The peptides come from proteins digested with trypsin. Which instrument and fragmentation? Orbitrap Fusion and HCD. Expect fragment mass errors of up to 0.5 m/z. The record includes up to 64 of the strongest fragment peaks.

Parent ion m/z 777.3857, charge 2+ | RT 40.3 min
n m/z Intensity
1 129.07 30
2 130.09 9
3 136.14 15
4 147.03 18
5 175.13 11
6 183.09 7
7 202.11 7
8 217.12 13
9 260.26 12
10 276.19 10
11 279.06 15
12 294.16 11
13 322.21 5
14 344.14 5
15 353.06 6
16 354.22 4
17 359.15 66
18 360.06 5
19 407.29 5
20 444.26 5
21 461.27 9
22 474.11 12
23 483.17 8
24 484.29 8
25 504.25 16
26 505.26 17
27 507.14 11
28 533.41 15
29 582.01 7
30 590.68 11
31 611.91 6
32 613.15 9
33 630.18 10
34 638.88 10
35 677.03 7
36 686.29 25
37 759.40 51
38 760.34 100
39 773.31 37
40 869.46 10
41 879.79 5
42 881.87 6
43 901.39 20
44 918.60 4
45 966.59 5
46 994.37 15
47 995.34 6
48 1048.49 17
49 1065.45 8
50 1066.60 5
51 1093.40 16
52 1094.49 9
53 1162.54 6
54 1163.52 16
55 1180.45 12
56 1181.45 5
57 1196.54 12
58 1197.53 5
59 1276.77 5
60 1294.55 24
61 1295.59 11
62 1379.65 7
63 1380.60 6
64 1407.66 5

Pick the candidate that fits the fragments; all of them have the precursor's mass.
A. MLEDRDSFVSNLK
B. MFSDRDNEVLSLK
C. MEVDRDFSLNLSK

A

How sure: 0.99
Interpreted peaks: y1 147.03, y2 260.26, y4 461.27, y9 1065.45, y9²⁺ 533.41, b6 760.34, b8 994.37, b9 1093.40, b11 1294.55, b12 1407.66, y1-H2O 129.07, y4-NH3 444.26, y9-NH3 1048.49, a2 217.12, a12 1379.65, y10²⁺ or b10²⁺ 590.68, y10-NH3 or b10-NH3 1163.52, b10 or y10 1180.45, b8 M+1 995.34, y9 M+1 1066.60, b9 M+1 1094.49, b11 M+1 1295.59